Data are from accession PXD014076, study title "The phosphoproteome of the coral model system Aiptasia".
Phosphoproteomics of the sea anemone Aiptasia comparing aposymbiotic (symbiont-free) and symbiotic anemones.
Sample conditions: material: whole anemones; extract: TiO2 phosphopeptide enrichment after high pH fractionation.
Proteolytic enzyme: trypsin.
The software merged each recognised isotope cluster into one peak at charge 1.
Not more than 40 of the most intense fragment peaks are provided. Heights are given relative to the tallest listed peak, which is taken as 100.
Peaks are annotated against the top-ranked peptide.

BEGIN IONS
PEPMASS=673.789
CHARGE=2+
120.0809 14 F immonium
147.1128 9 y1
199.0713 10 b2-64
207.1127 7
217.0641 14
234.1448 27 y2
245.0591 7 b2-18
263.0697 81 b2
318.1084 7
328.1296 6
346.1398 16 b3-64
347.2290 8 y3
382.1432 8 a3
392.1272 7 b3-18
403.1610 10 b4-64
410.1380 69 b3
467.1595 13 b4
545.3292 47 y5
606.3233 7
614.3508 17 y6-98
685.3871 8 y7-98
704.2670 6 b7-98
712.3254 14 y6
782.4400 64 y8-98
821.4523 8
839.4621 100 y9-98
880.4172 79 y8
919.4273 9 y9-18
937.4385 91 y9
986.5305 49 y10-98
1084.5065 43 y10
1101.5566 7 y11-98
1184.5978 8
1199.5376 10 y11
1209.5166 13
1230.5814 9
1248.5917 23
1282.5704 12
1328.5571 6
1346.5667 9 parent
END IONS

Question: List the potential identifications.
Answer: M(+15.99)DFGPAS(+79.97)PTLSK - confident

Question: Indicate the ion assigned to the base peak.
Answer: m/z 839.4621 corresponds to y9-98, i.e. the last 9 residues (GPASPTLSK), charge 1+ after loss of phosphoric acid.

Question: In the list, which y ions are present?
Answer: y1, y2, y3, y5, y6, y8, y9, y10 and y11.

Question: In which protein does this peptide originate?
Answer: SAP domain-containing protein (A0A913Y7U3), residues 621 to 632; number of other genes with the same peptide: 2.

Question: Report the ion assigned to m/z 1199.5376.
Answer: At m/z 1199.5376 the ion is y11, which denotes the last 11 residues (DFGPASPTLSK), charge 1+.